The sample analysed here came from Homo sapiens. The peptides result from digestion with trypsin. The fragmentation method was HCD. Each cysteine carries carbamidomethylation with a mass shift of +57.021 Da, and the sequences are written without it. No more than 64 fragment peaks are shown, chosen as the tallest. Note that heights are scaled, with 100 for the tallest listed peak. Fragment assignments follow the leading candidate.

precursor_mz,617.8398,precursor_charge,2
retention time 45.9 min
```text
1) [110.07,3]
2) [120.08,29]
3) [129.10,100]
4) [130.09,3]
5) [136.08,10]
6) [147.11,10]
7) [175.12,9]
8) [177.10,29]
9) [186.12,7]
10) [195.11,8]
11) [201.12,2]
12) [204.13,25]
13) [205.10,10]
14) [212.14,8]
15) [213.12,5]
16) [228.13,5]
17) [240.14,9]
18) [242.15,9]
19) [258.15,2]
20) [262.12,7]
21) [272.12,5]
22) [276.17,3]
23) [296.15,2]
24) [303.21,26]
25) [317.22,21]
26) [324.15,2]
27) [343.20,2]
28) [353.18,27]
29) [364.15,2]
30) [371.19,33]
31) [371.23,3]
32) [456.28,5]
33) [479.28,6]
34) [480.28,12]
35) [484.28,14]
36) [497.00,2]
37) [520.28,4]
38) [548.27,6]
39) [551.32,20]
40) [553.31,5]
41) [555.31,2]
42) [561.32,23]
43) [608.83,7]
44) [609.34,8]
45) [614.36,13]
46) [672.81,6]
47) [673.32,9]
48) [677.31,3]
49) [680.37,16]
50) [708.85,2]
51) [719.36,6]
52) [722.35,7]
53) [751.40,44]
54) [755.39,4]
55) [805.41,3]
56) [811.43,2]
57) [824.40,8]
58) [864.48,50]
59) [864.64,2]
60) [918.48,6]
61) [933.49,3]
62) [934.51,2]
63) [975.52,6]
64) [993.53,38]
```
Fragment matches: 147.11 (y(1) +K), 317.22 (y(3) +GI), 480.28 (y(4) +Y), 680.37 (y(6) +AE), 751.40 (y(7) +A), 864.48 (y(8) +I), 993.53 (y(9) +E), 242.15 (b(2) +(+42.01)-KA), 371.19 (b(3) +E), 484.28 (b(4) +I), 555.31 (b(5) +A), 755.39 (b(7) +AE), 129.10 (y(1)-H2O), 130.09 (y(1)-NH3), 975.52 (y(9)-H2O), 353.18 (b(3)-H2O), 343.20 (a(3)), 456.28 (a(4)), 608.83 (prec-H2O²⁺), 272.12 (AAE internal), 364.15 (AEY internal), 136.08 (imm. Y), 609.34 (prec-H2O²⁺ iso1)
Candidate: (+42.01)-KAEIAAEYGIK
ID confidence: favoured
Runners-up: K(+42.01)AEIAAEYGIK [outside chance]; (+42.01)-KAEIAAEYIGK [outside chance]
Protein match: Tigger transposable element-derived protein 4 (TIGD4, Q8IY51) | Location: 39-49 | Protein's organism: Homo sapiens